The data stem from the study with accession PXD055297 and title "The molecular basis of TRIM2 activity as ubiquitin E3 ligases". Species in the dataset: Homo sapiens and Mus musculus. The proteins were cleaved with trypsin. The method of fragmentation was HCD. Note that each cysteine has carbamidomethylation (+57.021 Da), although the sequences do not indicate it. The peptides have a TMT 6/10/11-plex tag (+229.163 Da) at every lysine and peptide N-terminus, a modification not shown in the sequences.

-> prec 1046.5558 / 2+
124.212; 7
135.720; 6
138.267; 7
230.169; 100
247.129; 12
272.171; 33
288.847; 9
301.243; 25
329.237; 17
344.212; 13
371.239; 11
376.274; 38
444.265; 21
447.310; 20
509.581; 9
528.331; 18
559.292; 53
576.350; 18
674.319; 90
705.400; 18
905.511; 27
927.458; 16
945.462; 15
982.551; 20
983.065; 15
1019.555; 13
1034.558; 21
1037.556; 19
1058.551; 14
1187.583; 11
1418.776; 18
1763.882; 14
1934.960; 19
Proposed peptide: VDDDLGTIESLEEAK, probability 99%
Modifications: only the fixed ones | Matched intensity: 74% | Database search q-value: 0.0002 | Measured neutral mass: 2091.097 Da
Interpreted peaks:
| m/z | ion |
|---|---|
| 230.169 | tag ion |
| 301.243 | a1 |
| 329.237 | b1 |
| 376.274 | y1 |
| 444.265 | b2 |
| 447.310 | y2 |
| 559.292 | b3 |
| 576.350 | y3 |
| 674.319 | b4 |
| 705.400 | y4 |
| 905.511 | y6 |
| 927.458 | b7-H2O |
| 945.462 | b7 |
| 1034.558 | y7 |
| 1037.556 | p-H2O^2 |
| 1058.551 | b8 |
| 1187.583 | b9 |
| 1418.776 | y11 |
| 1763.882 | y14 |